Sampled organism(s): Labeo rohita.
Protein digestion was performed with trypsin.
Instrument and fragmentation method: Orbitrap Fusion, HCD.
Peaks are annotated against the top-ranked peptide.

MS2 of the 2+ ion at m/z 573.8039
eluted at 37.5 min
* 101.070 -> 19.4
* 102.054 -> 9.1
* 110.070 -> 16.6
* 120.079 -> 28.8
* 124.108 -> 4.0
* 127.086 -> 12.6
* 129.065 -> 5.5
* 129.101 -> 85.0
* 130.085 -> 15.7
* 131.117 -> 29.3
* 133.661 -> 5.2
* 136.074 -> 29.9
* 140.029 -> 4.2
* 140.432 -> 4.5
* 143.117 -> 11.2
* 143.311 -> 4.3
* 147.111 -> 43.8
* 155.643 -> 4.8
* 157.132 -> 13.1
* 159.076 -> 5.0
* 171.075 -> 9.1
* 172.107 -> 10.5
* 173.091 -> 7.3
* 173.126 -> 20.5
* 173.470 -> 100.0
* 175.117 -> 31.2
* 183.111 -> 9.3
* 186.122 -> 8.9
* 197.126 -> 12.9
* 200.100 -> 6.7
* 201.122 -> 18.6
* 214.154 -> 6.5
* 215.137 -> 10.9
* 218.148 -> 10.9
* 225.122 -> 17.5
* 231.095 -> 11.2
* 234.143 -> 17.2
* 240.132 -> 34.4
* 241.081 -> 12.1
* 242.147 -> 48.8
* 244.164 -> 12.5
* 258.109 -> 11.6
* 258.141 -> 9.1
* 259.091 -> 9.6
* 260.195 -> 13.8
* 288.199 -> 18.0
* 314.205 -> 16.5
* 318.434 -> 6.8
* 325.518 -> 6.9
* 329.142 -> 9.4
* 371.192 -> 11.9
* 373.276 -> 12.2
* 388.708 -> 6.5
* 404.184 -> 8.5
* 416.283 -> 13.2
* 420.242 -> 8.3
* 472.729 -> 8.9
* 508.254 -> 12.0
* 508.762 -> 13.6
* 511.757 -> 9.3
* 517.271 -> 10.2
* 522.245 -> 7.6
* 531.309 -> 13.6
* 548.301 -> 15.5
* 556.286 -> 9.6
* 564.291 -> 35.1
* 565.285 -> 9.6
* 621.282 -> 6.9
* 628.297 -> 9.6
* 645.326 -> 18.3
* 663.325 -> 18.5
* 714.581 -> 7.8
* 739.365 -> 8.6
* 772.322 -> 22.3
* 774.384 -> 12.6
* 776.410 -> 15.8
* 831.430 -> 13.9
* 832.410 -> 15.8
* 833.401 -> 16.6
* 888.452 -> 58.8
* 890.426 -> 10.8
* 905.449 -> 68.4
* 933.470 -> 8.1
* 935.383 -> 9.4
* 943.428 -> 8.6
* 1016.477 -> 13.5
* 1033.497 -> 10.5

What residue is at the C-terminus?
K (lysine).

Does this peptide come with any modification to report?
None.

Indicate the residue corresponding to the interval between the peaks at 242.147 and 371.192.
The separation is 129.045, consistent with glutamate (E) at residue mass 129.043.

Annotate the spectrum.
y1 +K = 147.111; y2 +S = 234.143; y4 +SV = 420.242; y5 +Q = 548.301; y6 +D = 663.325; y7 +L = 776.410; y7++ = 388.708; y8 +E = 905.449; y9 +Q = 1033.497; b2 +LQ = 242.147; b3 +E = 371.192; y1-H2O = 129.101; y1-NH3 = 130.085; y9-NH3 = 1016.477; y9-H2O++ = 508.254; b2-NH3 = 225.122; a2 = 214.154; p-NH3++ = 565.285; Q immonium = 101.070; E immonium = 102.054

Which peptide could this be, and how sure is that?
LQELDQSVSK (99%)